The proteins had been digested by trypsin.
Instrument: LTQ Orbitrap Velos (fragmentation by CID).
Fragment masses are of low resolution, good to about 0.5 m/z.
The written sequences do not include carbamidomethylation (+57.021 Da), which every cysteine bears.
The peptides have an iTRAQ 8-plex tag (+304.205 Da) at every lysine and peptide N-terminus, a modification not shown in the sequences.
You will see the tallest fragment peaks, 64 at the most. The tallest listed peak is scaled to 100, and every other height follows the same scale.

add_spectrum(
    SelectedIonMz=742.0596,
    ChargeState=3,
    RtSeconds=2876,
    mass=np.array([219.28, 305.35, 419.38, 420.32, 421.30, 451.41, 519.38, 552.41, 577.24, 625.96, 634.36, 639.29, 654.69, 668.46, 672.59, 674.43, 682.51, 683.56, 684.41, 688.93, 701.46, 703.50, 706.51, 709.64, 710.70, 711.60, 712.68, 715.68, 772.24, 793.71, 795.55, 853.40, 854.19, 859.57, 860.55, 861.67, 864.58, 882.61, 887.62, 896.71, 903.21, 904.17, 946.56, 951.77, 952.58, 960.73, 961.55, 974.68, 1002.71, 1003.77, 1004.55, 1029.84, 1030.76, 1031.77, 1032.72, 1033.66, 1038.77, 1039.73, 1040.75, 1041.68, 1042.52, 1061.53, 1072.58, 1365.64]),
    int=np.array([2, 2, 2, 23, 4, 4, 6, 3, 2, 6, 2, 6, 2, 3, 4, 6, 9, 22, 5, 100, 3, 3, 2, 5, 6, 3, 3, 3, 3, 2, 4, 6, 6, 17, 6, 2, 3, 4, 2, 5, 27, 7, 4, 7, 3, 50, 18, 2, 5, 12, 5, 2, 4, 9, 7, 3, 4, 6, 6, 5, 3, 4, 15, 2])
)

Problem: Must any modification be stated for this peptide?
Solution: No modification to report.

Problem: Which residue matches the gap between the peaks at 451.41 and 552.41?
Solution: Gap: 101.00 | Match: threonine (T) | Residue mass: 101.05

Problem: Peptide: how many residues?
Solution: 14 residues in total.

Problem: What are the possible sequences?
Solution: DVYLSPRDDGYSTK (0.99)

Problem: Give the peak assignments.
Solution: b1 = 420.32; b1 13C = 421.30; y1 = 451.41; b2 = 519.38; y2 = 552.41; b8²⁺ = 625.96; b3 = 682.51; b9²⁺ = 683.56; b11²⁺ = 793.71; b4 = 795.55; y5 = 859.57; y5 13C = 860.55; b5-H2O = 864.58; b5 = 882.61; b13²⁺ = 887.62; y13²⁺ = 903.21; y6 = 974.68; y7-NH3 = 1072.58

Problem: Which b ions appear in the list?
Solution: b1, b2, b3, b4, b5, b8, b9, b11 and b13.

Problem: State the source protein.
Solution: RNA-binding motif protein, X chromosome (Rbmx, Q4V898, Rattus norvegicus), residues 204 to 217; it is shared, with other genes numbering 3.

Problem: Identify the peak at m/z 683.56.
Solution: The signal at m/z 683.56 corresponds to b9²⁺, namely the first 9 residues (DVYLSPRDD), charge 2+.

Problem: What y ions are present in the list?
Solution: y1, y2, y5, y6 and y13.